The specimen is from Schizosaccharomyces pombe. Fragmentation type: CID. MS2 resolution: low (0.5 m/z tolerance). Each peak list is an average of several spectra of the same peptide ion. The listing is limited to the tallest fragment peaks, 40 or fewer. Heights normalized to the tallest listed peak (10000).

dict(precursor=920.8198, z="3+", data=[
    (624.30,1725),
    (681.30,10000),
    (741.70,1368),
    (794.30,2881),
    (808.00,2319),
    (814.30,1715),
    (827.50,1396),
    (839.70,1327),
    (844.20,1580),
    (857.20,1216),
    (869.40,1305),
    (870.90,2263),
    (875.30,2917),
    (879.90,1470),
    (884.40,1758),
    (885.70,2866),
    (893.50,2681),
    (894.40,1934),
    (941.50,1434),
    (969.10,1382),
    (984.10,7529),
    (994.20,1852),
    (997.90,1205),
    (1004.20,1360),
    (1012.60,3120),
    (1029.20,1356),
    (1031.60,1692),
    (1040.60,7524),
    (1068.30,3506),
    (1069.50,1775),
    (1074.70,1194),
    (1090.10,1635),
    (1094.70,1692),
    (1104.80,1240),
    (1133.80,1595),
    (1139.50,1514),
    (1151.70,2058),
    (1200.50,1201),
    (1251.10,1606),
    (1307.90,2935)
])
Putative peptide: VLISNVDSLASSNGGIVIQVLGEM[Oxidation]SNK (fairly high)
Theoretical neutral mass: 2759.4375 Da; Share of listed intensity explained: 57%; Species: Schizosaccharomyces pombe
Peak identities:
624.30: y(5)
681.30: y(6)
794.30: y(7)
814.30: b(17)²⁺
875.30: y(17)²⁺
893.50: y(8)
894.40: y(8) M+1
941.50: b(9)
984.10: b(20)²⁺
1012.60: b(10)
1031.60: b(21)-H2O²⁺
1040.60: b(21)²⁺
1068.30: y(21)²⁺
1133.80: b(23)²⁺
1307.90: b(26)²⁺